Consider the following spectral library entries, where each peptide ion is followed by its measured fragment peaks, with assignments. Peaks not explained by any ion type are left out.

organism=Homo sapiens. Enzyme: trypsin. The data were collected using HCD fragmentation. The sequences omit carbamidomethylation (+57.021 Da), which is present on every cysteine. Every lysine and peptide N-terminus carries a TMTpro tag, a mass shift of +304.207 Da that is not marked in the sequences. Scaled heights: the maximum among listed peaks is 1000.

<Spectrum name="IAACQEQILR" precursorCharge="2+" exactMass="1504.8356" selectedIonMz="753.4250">
<mz>112.087 158.092 175.119 271.176 288.203 305.215 390.305 401.285 418.299 489.334 529.345 560.372 658.385 720.404 848.462 977.512 1088.548 1105.559 1106.568</mz>
<intensity>102 127 1000 148 136 716 251 85 557 187 292 284 71 166 97 143 204 134 147</intensity>
<annotation>"imm R-NH3" "y_1-NH3" "y_1" "y_2-NH3" "y_2" "cleaved tag" "a_1" "y_3" "b_1" "b_2" "y_4" "b_3" "y_5" "b_4" "b_5" "b_6" "y_9" "b_7" "b_7 M+1"</annotation>
</Spectrum>
P(correct): 0.99

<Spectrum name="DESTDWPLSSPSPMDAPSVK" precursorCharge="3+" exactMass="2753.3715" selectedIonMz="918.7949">
<mz>157.097 159.091 167.081 183.149 185.092 201.105 211.144 229.100 254.113 264.133 272.123 280.165 282.143 298.176 302.113 305.215 344.127 367.741 413.184 415.164 420.242 431.157 451.320 528.211 549.284 550.389 565.812 574.818 599.248 619.410 636.315 637.420 666.859 716.461 719.351 734.472 737.362 805.509 834.379 852.389 920.536 1010.473 1020.456 1038.468 1051.574 1135.515 1148.627 1220.613 1235.664 1248.605 1314.699 1317.626 1332.713 1335.630 1404.663 1422.663</mz>
<intensity>82 241 54 105 103 55 57 42 20 26 25 124 15 38 13 30 255 70 25 113 67 26 313 59 70 110 13 65 43 13 64 119 19 31 25 825 71 287 49 1000 106 165 35 503 27 33 102 13 23 67 15 32 75 34 36 21</intensity>
<annotation>"int. SP-CO" "imm W" "int. SP-H2O" "int. PL-CO" "int. SP" "int. PM-CO" "int. PL" "int. PM" "int. SSP-H2O" "int. PSP-H2O" "int. SSP" "int. PLS-H2O" "int. PSP" "int. PLS" "int. DW" "cleaved tag" "int. PMD" "y_4(2+)" "int. PSPM" "int. PMDA" "b_1" "int. SPMD" "y_1" "int. PSPMD" "b_2" "y_2" "y_8-H2O(2+)" "y_8(2+)" "int. PSPMDA" "y_3-H2O" "b_3" "y_3" "y_10(2+)" "y_4-H2O" "b_4-H2O" "y_4" "b_4" "y_5" "b_5-H2O" "b_5" "y_6" "a_6" "b_6-H2O" "b_6" "y_7" "b_7" "y_8" "a_8" "y_9" "b_8" "y_10-H2O" "b_9-H2O" "y_10" "b_9" "b_10-H2O" "b_10"</annotation>
</Spectrum>
P(correct): 0.99

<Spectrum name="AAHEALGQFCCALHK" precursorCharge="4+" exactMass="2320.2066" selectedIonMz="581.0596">
<mz>110.071 120.081 157.133 185.128 186.087 201.087 267.109 292.678 294.694 299.170 305.215 308.105 333.156 357.200 376.253 383.714 392.106 392.718 447.290 449.260 451.321 477.771 541.800 542.301 546.784 556.352 584.350 588.380 615.331 701.464 772.501 784.428 932.536 1092.571 1093.569</mz>
<intensity>1000 154 28 18 70 23 20 429 94 25 210 22 18 467 134 18 26 270 559 27 387 49 96 117 24 32 100 276 22 82 34 28 30 19 22</intensity>
<annotation>"imm H" "imm F" "int. AL-CO" "int. AL" "int. GQ" "int. EA" "int. HE" "b_3(2+)" "y_2(2+)" "int. LGQ" "cleaved tag" "int. FC" "int. GQF" "b_4(2+)" "b_1" "b_5-H2O(2+)" "int. CCA" "b_5(2+)" "b_2" "b_6(2+)" "y_1" "b_7(2+)" "b_8(2+)" "b_8(2+) M+1" "y_6(2+)" "a_3" "b_3" "y_2" "b_9(2+)" "y_3" "y_4" "b_5" "y_5" "y_6" "y_6 M+1"</annotation>
</Spectrum>
P(correct): 0.99

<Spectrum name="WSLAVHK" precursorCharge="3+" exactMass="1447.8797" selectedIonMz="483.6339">
<mz>110.071 159.092 294.693 305.215 308.172 451.320 463.300 491.293 560.316 578.326 588.383 673.401 687.445 691.410 758.485 762.445 861.515</mz>
<intensity>1000 22 195 194 18 538 33 72 53 185 146 28 27 145 19 178 44</intensity>
<annotation>"imm H" "imm W" "y_2(2+)" "cleaved tag" "int. AVH" "y_1" "a_1" "b_1" "b_2-H2O" "b_2" "y_2" "b_3-H2O" "y_3" "b_3" "y_4" "b_4" "b_5"</annotation>
</Spectrum>
P(correct): 0.99

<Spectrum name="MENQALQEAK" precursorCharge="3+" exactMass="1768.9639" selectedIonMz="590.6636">
<mz>226.082 226.165 230.113 240.098 242.150 243.109 244.093 258.109 261.683 305.216 381.229 408.262 436.257 451.322 522.359 537.305 565.299 633.392 651.402 679.342 761.456 762.434 790.378 807.401 850.442 861.409 878.437 892.542 991.519</mz>
<intensity>259 51 59 47 89 78 99 106 54 363 159 64 852 1000 770 43 683 115 473 503 59 223 59 579 105 93 669 79 125</intensity>
<annotation>"int. EN-H2O" "y_1(2+)" "int. QE-CO" "int. QE-H2O" "int. LQ" "int. NQ" "int. EN" "int. QE" "y_2(2+)" "cleaved tag" "y_4-H2O(2+)" "a_1" "b_1" "y_1" "y_2" "a_2" "b_2" "y_3-H2O" "y_3" "b_3" "y_4-H2O" "y_4-NH3" "b_4-NH3" "b_4" "a_5" "b_5-NH3" "b_5" "y_5" "b_6"</annotation>
</Spectrum>
P(correct): 0.99